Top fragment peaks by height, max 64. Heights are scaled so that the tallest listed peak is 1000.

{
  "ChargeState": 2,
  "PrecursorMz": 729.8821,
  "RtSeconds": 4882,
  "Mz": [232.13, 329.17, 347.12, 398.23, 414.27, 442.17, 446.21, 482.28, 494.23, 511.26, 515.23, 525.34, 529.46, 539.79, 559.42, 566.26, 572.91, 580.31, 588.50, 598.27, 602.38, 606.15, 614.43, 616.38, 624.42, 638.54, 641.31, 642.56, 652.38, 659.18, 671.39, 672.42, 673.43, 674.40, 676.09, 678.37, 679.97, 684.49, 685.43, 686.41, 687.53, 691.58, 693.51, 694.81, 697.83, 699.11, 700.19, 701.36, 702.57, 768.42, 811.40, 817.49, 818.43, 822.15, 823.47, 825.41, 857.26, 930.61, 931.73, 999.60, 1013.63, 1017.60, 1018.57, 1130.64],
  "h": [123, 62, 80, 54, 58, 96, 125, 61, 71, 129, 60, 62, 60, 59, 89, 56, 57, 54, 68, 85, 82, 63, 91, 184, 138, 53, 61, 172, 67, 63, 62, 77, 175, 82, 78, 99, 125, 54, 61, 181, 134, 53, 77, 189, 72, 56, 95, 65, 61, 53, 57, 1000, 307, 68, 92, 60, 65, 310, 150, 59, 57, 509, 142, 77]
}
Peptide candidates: {"GVGDLSLSGGGIVDGR": "very high, 99%"}
Backbone bonds with an ion: 10 of 15
Interpreted peaks: 817.49 is y9 | 1017.60 is y11 | 930.61 is y10 | 818.43 is y9 isotope | 616.38 is y6 | 673.43 is y7 | 931.73 is y10 isotope | 1018.57 is y11 isotope | 624.42 is b7-H2O | 511.26 is b6-H2O | 446.21 is y4 | 232.13 is y2 | 442.17 is b5 | 614.43 is a7 | 559.42 is y5 | 674.40 is y7 isotope | 347.12 is y3 | 1130.64 is y12 | 329.17 is b4 | 529.46 is b6 | 825.41 is b10-H2O | 999.60 is y11-H2O | 414.27 is a5 | 1013.63 is b12 | 768.42 is b9-H2O

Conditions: Species listed for the study: Triticum aestivum and [Pennisetum] glaucum subsp. monodii. The sample: extract: total protein, SDS-PAGE pre-fractionated, in-gel tryptic digest. The protein sample was treated with trypsin for digestion. Run on LTQ Orbitrap Elite, fragmented with CID. Fragment m/z values are accurate only to about 0.5.